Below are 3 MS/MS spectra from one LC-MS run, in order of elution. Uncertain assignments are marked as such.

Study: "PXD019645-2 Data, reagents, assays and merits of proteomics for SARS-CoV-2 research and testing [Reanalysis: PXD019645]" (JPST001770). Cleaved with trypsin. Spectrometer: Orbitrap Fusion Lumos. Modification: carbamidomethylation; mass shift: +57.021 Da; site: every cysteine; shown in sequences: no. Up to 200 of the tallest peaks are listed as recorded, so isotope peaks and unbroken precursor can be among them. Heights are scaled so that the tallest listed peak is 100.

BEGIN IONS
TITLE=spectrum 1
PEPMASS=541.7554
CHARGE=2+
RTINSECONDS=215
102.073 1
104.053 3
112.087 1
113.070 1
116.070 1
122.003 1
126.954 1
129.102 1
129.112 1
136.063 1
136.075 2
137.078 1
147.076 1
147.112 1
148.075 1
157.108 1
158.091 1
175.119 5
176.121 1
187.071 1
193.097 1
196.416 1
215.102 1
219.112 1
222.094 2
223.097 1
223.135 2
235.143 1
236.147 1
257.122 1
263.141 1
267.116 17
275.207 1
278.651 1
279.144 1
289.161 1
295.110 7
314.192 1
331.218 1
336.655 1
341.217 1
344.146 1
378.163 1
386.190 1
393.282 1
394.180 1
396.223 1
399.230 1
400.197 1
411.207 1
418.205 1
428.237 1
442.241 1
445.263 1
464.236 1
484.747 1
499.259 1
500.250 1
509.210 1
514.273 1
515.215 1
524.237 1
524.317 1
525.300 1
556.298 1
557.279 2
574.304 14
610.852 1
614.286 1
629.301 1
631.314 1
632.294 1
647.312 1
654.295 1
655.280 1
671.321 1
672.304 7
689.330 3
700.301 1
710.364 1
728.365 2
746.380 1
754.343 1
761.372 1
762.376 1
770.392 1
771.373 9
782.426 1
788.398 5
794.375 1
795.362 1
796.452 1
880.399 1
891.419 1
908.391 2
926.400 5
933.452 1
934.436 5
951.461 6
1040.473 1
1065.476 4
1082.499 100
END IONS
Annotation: 175.119 y1 +R, 331.218 y2 +R, 445.263 y3 +N, 574.304 y4 +E, 689.330 y5 +D, 788.398 y6 +V, 951.461 y7 +Y, 295.110 b2 +MY, 394.180 b3 +V, 509.210 b4 +D, 908.391 b7 +ENR, 157.108 y1-H2O, 158.091 y1-NH3, 314.192 y2-NH3, 428.237 y3-NH3, 556.298 y4-H2O, 557.279 y4-NH3, 278.651 y4-H2O(2+), 279.144 y4-NH3(2+), 671.321 y5-H2O, 672.304 y5-NH3, 336.655 y5-NH3(2+), 770.392 y6-H2O, 771.373 y6-NH3, 386.190 y6-NH3(2+), 933.452 y7-H2O, 934.436 y7-NH3, 267.116 a2, 880.399 a7, 1082.499 prec, 215.102 internal VD, 235.143 internal YV-CO, 263.141 internal YV, 344.146 internal VDE, 378.163 internal YVD, 104.053 imm. M, 112.087 imm. R-NH3, 129.112 imm. R, 136.075 imm. Y, 137.078 imm. Y isotope, 176.121 y1 isotope, 236.147 internal YV-CO isotope
Likeliest peptide: MYVDENRR
Confidence: 99%
Next best: none in contention
Elemental formula: C44H71N15O15S
Backbone bonds with an ion: 7 of 7

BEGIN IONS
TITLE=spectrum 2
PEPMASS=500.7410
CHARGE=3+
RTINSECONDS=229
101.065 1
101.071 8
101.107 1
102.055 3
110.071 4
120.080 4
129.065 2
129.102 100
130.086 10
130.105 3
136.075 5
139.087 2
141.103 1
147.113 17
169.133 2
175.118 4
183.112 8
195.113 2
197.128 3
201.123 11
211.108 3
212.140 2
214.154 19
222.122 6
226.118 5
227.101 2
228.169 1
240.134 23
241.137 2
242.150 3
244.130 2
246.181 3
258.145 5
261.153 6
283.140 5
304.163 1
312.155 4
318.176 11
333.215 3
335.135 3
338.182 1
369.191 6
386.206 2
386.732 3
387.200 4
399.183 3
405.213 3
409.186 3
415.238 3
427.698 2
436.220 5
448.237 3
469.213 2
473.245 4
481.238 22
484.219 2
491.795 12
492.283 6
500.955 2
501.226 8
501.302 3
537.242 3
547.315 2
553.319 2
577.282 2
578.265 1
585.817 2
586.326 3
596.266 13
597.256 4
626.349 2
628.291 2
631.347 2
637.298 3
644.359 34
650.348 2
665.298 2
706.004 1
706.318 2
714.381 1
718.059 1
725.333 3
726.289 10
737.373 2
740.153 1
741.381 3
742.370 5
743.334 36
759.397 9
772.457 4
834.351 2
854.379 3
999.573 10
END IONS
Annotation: none
Likeliest peptide: unidentified

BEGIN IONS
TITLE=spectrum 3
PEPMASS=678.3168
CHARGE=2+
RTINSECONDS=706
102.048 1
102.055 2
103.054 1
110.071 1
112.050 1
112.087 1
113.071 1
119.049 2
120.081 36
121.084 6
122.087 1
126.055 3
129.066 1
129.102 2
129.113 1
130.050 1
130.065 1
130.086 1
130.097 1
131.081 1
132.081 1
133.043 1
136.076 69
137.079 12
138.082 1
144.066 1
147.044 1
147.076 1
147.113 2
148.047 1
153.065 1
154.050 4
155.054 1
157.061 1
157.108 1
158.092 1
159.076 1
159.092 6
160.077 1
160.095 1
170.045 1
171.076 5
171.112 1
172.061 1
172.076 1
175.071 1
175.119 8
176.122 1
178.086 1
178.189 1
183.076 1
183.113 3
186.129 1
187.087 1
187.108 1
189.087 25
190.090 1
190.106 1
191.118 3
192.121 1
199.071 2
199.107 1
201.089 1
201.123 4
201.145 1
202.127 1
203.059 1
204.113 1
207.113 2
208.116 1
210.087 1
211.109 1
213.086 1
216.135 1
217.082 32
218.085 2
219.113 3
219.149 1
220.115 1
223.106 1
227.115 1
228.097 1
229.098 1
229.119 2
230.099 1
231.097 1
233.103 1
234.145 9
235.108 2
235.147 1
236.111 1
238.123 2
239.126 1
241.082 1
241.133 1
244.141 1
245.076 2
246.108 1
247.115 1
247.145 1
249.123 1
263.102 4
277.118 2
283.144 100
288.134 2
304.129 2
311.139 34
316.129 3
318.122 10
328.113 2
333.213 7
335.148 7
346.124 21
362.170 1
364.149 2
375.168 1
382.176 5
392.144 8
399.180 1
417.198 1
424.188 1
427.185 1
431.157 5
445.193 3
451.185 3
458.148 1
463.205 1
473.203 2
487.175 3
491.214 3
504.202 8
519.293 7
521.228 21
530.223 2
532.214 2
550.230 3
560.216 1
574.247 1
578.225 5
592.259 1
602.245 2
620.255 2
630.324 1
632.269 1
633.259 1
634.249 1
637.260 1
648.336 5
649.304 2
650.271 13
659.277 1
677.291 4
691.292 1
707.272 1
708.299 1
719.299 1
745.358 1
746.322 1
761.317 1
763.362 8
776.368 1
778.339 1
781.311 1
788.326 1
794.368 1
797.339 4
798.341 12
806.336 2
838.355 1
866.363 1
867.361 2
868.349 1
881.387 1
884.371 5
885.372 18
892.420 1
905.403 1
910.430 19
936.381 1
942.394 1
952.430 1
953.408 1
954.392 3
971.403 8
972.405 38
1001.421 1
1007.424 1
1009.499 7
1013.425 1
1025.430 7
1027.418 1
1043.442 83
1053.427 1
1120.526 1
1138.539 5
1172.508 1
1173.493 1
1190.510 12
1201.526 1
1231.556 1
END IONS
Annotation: none
Likeliest peptide: none found
Seems to contain ions of: YFASSFEWCR/2 at m/z 676.79, with 175.119 y1, 311.139 b2, 335.148 y2, 382.176 b3, 521.228 y3, 650.271 y4, 797.339 y5, 884.371 y6, 971.403 y7